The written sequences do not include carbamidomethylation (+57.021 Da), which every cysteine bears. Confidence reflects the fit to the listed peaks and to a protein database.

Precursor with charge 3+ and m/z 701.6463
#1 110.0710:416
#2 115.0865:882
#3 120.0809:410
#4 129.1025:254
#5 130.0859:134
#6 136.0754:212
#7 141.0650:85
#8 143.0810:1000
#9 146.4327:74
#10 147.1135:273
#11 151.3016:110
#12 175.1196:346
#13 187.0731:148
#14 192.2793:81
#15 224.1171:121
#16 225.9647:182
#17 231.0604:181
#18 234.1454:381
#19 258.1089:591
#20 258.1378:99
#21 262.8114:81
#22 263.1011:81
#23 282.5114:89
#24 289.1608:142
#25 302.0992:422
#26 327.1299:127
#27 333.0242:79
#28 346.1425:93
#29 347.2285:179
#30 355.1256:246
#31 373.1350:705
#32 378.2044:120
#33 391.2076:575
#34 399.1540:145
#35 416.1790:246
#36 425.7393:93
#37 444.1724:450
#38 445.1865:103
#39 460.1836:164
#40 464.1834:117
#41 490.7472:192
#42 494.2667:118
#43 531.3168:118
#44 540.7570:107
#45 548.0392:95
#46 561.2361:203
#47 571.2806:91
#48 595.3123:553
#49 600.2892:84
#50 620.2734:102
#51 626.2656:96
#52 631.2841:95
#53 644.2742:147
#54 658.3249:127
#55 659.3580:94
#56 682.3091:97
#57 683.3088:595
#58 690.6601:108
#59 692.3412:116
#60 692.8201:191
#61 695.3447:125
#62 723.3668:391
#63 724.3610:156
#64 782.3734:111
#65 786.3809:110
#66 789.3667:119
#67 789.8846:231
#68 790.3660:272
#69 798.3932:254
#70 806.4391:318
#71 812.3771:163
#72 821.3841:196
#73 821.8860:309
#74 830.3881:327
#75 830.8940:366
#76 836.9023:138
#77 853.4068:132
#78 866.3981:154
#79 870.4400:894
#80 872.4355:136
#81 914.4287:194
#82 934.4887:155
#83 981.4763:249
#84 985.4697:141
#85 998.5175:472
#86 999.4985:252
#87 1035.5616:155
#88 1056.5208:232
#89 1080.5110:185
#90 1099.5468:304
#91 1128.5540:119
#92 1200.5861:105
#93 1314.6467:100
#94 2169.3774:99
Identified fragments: 147.11 -> y_1, 234.15 -> y_2, 347.23 -> y_3, 494.27 -> y_4, 595.31 -> y_5, 723.37 -> y_6, 870.44 -> y_7, 1099.55 -> y_9, 1200.59 -> y_10, 1314.65 -> y_11, 830.39 -> y_14^2, 143.08 -> b_2, 258.11 -> b_3, 373.14 -> b_4, 444.17 -> b_5, 129.10 -> y_1-H2O, 130.09 -> y_1-NH3, 531.32 -> y_5-CH4SO, 806.44 -> y_7-CH4SO, 853.41 -> y_7-NH3, 981.48 -> y_8-NH3, 490.75 -> y_8-H2O^2, 798.39 -> y_14-CH4SO^2, 821.38 -> y_14-H2O^2, 821.89 -> y_14-NH3^2, 914.43 -> y_16-H2O^2, 355.13 -> b_4-H2O, 115.09 -> a_2, 416.18 -> a_5, 187.07 -> AD internal, 231.06 -> DD internal, 302.10 -> ADD internal, 346.14 -> PTM[Oxidation] internal, 399.15 -> DDAP internal, 460.18 -> PTM[Oxidation]N internal, 464.18 -> TM[Oxidation]NT internal, 561.24 -> PTM[Oxidation]NT internal, 120.08 -> imm(F), 830.89 -> y_14^2 13C
Interpretation: AADDAPTM[Oxidation]NTTQFQTM[Oxidation]ISK
Assignment confidence: probable, 90%
PTMs: oxidation on M8 and oxidation on M16
Calculated mass: 2101.9296 Da
Matched intensity: 58%
Bonds covered: 14 of 18
Neutral mass: 2101.917 Da
Residues the ladder does not order: P6-M8, T11-Q12

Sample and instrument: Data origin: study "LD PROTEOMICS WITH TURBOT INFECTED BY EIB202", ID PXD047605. In terms of species, the sample is from Scophthalmus maximus. The sample: material: liver lipid droplets; time: 48 hours post-injection; treatment: PBS injection (control). Proteins were subjected to digestion with trypsin. Acquired on Q Exactive HF with HCD.